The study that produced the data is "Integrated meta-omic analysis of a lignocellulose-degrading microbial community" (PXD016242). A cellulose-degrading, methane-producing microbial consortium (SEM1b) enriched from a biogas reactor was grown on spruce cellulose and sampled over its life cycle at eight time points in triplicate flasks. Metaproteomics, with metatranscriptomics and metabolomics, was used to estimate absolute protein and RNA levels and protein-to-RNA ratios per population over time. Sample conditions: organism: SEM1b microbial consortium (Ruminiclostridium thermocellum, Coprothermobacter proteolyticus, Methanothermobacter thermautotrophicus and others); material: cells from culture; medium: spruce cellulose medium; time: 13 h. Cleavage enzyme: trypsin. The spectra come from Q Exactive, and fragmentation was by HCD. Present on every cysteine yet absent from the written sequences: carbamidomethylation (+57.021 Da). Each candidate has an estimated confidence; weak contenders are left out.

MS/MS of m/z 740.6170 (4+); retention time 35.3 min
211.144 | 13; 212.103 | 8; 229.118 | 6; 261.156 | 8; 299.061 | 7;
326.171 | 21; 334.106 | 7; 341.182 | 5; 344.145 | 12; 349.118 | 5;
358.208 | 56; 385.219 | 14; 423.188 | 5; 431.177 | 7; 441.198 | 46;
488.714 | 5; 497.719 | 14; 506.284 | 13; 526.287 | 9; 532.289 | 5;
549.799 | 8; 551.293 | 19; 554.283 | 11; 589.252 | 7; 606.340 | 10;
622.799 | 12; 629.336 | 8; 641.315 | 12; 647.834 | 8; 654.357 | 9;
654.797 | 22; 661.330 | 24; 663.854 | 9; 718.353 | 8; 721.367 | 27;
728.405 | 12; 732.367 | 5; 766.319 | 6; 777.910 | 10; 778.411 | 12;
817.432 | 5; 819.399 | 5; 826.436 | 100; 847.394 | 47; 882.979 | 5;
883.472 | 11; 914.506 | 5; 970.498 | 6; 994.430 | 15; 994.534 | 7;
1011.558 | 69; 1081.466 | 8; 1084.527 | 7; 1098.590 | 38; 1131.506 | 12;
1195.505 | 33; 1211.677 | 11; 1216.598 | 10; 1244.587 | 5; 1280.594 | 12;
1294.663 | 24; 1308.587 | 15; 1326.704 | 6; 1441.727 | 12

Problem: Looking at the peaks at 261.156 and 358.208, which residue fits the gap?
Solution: A gap of 97.052 fits proline (P), residue mass 97.053.

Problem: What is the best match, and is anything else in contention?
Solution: DIRFEGEM(+15.99)SNLPIDDLSPSVVRDPNK, very strong, 99%

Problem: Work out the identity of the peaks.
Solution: 211.144 int LP; 212.103 int PN; 229.118 b2; 261.156 y2; 326.171 int PID; 334.106 int GEM(+15.99); 341.182 y3-NH3; 344.145 int IDD; 349.118 int M(+15.99)SN; 358.208 y3; 385.219 b3; 431.177 int DDLS; 441.198 int PIDD; 488.714 b8-H2O^2+; 497.719 b8^2+; 506.284 y9^2+; 532.289 b4; 549.799 y10^2+; 551.293 y15^3+; 554.283 int PIDDL; 589.252 b10-H2O^2+; 606.340 y11^2+; 629.336 y5; 641.315 int PIDDLS; 654.357 int PSVVRD; 654.797 b11^2+; 661.330 b5; 663.854 y12^2+; 718.353 b6; 721.367 y13^2+; 728.405 y6; 777.910 y14^2+; 778.411 y14^2+ isotope; 817.432 y15-H2O^2+; 819.399 a7; 826.436 y15^2+; 847.394 b7; 882.979 y16^2+; 914.506 y8; 994.430 b8; 994.534 y9-NH3; 1011.558 y9; 1081.466 b9; 1098.590 y10; 1131.506 b10-CH4SO; 1195.505 b10; 1211.677 y11; 1244.587 b11-CH4SO; 1280.594 a11; 1308.587 b11; 1326.704 y12; 1441.727 y13

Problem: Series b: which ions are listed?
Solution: b2, b3, b4, b5, b6, b7, b8, b9, b10 and b11.